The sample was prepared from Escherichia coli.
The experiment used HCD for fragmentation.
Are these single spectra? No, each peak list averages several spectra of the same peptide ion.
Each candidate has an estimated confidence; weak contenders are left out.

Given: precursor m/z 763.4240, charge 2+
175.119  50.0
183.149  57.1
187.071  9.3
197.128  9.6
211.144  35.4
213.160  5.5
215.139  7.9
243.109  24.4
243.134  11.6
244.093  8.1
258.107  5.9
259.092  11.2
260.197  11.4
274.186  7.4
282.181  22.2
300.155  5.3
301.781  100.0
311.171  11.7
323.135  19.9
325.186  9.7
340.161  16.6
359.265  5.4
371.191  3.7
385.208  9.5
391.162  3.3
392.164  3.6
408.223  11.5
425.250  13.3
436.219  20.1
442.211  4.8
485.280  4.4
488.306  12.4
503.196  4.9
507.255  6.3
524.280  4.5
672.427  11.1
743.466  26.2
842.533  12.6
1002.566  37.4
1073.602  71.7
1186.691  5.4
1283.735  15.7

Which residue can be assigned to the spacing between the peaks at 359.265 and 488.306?
It works out to 129.041, which fits glutamate (E) (residue mass 129.043).

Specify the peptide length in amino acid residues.
15 residues long.

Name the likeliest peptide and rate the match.
AGNPIAC[+57.0215]VAALEVLK, probability 99%

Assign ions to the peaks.
* 183.149 = internal PI-CO
* 211.144 = internal PI
* 213.160 = internal VL
* 215.139 = internal LE-CO
* 243.109 = b3
* 243.134 = internal LE
* 260.197 = y2
* 282.181 = internal PIA
* 323.135 = b4-NH3
* 325.186 = internal NPI
* 340.161 = b4
* 359.265 = y3
* 385.208 = internal AALE
* 436.219 = b5-NH3
* 442.211 = internal PIAC[+57.0215]
* 488.306 = y4
* 507.255 = b6-NH3
* 524.280 = b6
* 672.427 = y6
* 743.466 = y7
* 842.533 = y8
* 1002.566 = y9
* 1073.602 = y10
* 1186.691 = y11
* 1283.735 = y12

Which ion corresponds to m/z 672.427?
m/z 672.427: y6, the last 6 residues (ALEVLK), charge 1+.